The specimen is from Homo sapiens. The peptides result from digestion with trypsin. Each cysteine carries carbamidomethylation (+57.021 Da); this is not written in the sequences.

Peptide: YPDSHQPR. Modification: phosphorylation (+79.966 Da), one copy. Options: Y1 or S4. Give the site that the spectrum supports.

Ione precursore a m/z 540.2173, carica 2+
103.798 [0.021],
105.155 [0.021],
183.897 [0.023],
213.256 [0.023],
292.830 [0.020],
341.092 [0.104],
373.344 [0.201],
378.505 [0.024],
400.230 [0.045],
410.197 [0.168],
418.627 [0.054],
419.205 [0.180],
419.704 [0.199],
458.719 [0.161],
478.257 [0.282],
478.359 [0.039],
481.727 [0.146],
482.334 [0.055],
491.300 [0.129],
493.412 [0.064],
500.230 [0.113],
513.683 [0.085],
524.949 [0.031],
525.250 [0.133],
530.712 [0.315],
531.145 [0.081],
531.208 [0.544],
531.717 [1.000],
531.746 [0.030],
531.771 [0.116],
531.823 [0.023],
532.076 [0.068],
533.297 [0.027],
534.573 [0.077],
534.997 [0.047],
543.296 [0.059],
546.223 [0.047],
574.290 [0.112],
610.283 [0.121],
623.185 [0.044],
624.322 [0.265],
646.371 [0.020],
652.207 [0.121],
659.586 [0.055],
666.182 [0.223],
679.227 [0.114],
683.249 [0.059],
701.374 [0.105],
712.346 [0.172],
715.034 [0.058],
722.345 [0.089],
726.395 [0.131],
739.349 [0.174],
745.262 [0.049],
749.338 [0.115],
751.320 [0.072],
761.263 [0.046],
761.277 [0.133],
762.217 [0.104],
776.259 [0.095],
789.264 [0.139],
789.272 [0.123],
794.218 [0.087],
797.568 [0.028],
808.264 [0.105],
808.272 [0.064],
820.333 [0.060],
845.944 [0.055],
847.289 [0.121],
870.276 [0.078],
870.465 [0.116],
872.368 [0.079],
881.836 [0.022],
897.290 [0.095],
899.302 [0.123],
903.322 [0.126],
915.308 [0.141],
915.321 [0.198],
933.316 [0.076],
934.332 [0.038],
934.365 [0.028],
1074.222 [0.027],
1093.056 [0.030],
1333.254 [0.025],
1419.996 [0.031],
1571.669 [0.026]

The ions b2 at 341.092, y5 at 624.322 and y6 at 739.349 fit Y1 and not S4. Site: Y1. Peptide: Y(+79.97)PDSHQPR.

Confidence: 0.90
Fragment matches: 400.230 -> y3 +QPR, 624.322 -> y5 +SH, 739.349 -> y6 +D, 341.092 -> b2 +Y(+79.97)P, 808.264 -> b6, 531.208 -> prec-H2O++